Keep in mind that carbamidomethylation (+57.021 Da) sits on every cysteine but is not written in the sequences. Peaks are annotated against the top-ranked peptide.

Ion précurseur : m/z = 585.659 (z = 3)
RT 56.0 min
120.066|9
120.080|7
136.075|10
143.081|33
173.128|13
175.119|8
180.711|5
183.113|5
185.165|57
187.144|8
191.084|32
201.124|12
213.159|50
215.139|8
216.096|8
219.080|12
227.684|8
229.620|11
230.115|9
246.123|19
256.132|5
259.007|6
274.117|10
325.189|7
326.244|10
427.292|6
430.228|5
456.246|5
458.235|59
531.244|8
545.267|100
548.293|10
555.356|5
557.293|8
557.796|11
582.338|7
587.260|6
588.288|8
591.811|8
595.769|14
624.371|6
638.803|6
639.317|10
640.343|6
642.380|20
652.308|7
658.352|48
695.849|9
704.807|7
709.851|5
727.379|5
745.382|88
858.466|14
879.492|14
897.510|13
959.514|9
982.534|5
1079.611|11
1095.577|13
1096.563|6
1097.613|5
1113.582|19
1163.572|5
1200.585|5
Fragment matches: y1 (175.119), a2 (185.165), b2 (213.159), b3 (326.244), y10-H2O^2+ (548.293), y10^2+ (557.293), y10^2+ 13C (557.796), b5-H2O (624.371), b5 (642.380), y8 (959.514), b8 (982.534), y10-H2O (1095.577), b9 (1096.563), y10 (1113.582)
Matches:
  VLLCRPGWNAVARSR: 99%
Mods: only the fixed ones
Molecular formula: C76H127N27O19S
Monoisotopic mass: 1753.9522 Da
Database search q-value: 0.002
Protein's organism: Homo sapiens
Order not fixed by the main ion series: V1-L2, C4-R5, P6-G7, A10-S14

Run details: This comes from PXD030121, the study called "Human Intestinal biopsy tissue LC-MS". Species: Homo sapiens. Experimental condition: material: colon biopsy tissue; clinical group: severe ulcerative colitis; treatment: none (no infliximab history). Digested with trypsin. Acquired on Orbitrap Exploris 480 with HCD.